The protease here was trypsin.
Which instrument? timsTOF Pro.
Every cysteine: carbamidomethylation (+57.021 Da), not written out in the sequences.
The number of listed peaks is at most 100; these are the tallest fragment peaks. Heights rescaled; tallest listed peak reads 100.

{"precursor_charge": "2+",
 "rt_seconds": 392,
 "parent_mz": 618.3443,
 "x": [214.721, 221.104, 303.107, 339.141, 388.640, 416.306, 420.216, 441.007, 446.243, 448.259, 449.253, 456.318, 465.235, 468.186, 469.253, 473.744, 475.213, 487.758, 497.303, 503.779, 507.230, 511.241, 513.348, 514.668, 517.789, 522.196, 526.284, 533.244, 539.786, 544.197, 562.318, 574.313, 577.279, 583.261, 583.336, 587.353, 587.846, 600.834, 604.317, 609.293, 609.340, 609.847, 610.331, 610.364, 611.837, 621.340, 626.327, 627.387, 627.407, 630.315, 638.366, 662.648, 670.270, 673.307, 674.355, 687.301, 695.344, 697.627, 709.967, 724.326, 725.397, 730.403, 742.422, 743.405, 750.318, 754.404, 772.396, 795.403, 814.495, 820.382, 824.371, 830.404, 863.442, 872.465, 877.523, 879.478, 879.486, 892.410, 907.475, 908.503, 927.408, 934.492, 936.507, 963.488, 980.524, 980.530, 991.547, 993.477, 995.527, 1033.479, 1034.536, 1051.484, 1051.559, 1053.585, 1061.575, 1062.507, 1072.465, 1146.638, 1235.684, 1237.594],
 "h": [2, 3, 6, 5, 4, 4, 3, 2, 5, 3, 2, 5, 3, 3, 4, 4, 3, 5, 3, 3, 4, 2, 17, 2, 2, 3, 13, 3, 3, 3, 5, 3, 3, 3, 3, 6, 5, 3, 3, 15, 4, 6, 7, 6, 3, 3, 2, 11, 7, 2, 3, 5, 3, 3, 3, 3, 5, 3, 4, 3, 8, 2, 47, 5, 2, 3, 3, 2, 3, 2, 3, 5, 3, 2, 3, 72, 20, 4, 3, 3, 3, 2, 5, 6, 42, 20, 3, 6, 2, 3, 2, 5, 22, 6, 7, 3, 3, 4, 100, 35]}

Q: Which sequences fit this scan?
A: {"ALATHDNPLKR": "99%"}

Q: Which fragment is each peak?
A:
y3	416.306
internal-THDN	468.186
y4	513.348
y9^2	526.284
y10-NH3^2	574.313
b6	609.293
prec-H2O^2	609.340
prec-H2O^2+i	609.847
y5-NH3	610.364
y5	627.387
y6-NH3	725.397
y6	742.422
b8	820.382
y7	879.478
y8-NH3	963.488
y8	980.530
y9-NH3	1034.536
y9	1051.559
b10	1061.575
y10-H2O	1146.638
prec	1235.684

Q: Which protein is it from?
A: Sarcoplasmic/endoplasmic reticulum calcium ATPase 2 (Atp2a2, O55143), residues 562 to 572.